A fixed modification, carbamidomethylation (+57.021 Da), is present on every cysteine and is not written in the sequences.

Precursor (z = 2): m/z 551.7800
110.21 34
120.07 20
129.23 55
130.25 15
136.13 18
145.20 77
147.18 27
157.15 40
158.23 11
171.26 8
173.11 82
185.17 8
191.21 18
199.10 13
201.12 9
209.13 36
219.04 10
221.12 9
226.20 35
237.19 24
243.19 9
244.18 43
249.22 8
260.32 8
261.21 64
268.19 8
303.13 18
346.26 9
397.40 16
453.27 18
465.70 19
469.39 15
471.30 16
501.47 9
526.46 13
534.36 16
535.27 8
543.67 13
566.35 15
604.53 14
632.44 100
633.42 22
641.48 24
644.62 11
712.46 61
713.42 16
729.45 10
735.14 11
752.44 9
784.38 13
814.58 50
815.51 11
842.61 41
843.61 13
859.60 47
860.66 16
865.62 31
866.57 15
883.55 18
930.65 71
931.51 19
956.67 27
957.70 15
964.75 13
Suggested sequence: TAAFADEHLK
P(correct): 0.99
Competing matches: -
Modified residues: none
Molecular formula: C49H75N13O16
Monoisotopic mass: 1101.5455 Da
Error: -0.0 ppm
Explained intensity: 47%
Bond coverage: 9 of 9
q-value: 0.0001
Protein: Molybdopterin oxidoreductase (DR_0397, Q9RXB8)
Residues whose order the peaks leave open: none
Annotated peaks:
- Imm-H, 110.21
- Imm-F, 120.07
- y(1)-H2O, 129.23
- a(2), 145.20
- y(1), 147.18
- b(2), 173.11
- b(3)-H2O, 226.20
- y(2)-NH3, 243.19
- b(3), 244.18
- y(2), 260.32
- y(3), 397.40
- y(9)++, 501.47
- y(4), 526.46
- y(5), 641.48
- y(6), 712.46
- y(6) 13C, 713.42
- y(7), 859.60
- y(7) 13C, 860.66
- y(8), 930.65
- y(8) 13C, 931.51
- b(9), 956.67
- b(9) 13C, 957.70

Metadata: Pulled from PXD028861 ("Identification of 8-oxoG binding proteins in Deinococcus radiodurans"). Origin (species): Deinococcus radiodurans R1 = ATCC 13939 = DSM 20539. Sample details: strain: R1 (ATCC 13939); material: whole-cell lysate; genotype: wild type; treatment: 8-oxoG-modified RNA bait; medium: TGY; time: harvested at OD600 0.8; extract: RNA affinity pull-down eluate. Proteins were cut into peptides with trypsin. Fragmentation = HCD. The fragment scans are low resolution (about ±0.5 m/z).